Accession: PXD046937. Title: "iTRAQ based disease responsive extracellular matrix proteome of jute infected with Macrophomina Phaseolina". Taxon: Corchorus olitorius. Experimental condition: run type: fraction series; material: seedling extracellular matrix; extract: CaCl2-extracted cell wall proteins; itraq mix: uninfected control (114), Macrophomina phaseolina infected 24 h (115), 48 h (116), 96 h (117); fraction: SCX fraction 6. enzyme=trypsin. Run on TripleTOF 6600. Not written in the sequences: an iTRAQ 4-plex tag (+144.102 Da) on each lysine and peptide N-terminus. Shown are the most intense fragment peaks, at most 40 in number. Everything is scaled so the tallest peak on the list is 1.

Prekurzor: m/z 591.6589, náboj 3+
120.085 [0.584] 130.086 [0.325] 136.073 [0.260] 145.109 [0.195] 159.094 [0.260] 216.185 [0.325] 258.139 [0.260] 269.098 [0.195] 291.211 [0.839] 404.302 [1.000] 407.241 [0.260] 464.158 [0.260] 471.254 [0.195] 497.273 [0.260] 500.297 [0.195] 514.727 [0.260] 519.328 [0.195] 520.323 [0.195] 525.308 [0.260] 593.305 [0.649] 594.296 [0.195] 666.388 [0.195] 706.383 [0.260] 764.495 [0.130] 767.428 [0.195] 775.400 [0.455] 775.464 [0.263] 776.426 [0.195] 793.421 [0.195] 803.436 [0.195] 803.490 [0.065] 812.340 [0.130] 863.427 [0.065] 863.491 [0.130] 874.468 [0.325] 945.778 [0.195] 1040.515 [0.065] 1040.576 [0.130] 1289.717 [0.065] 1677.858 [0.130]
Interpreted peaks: y1 +K = 291.21; y2 +L = 404.30; y3 +D = 519.33; y4 +F = 666.39; y5 +T = 767.43; b2 +VY = 407.24; b4 +EG = 593.31; b5 +L = 706.38; b6 +S = 793.42; y6-H2O = 863.49; y8-H2O++ = 525.31; b6-H2O = 775.40; b7-H2O = 874.47; a1 = 216.19; Imm-Y = 136.07; cleaved tag = 145.11
Putative IDs: {"VYEGLSVNTFDLK": "99%"}
Modifications: only the fixed ones
Chemical formula: C76[13C]6H129N17[15N]2O24
Theoretical neutral mass: 1771.9600 Da
Precursor error: -2.9 ppm
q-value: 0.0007
Source protein: Peptidase S8/S53 domain-containing protein (COLO4_25547, A0A1R3I1P3)
Species: Corchorus olitorius
Measured neutral mass: 1771.955 Da